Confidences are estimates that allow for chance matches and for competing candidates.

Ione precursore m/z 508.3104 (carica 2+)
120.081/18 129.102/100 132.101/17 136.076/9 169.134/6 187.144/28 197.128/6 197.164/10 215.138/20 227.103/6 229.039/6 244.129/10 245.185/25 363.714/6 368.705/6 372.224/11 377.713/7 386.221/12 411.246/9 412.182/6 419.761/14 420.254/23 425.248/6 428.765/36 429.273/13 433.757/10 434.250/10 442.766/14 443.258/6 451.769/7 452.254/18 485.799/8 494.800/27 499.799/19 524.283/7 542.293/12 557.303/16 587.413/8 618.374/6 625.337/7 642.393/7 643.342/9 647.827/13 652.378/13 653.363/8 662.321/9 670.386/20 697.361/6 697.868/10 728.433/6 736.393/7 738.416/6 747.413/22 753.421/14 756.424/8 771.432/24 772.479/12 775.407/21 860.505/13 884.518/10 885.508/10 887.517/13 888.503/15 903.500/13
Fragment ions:
132.101  y1
245.185  y2
587.413  y5
887.517  y8
244.129  b2
557.303  b5
670.386  b6
771.432  b7
386.221  b7++
884.518  b8
442.766  b8++
227.103  b2-NH3
412.182  b4-NH3
652.378  b6-H2O
653.363  b6-NH3
753.421  b7-H2O
433.757  b8-H2O++
434.250  b8-NH3++
642.393  a6
499.799  p-NH3++
Ranked matches:
* KDGQKLTLL: confident
Formula: C45H82N12O14; Monoisotopic mass: 1014.6073 Da; Explained intensity: 30%; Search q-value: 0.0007; Organism: Homo sapiens

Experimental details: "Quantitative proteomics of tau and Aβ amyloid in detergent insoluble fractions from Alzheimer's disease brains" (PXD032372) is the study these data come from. The analysed material came from Homo sapiens. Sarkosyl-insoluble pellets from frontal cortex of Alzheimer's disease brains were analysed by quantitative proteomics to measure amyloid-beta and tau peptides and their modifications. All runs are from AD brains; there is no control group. Experimental condition: material: frontal cortex; clinical group: Alzheimer's disease. Protein cleavage by Lys-N. Recorded with HCD fragmentation (instrument: Orbitrap Eclipse).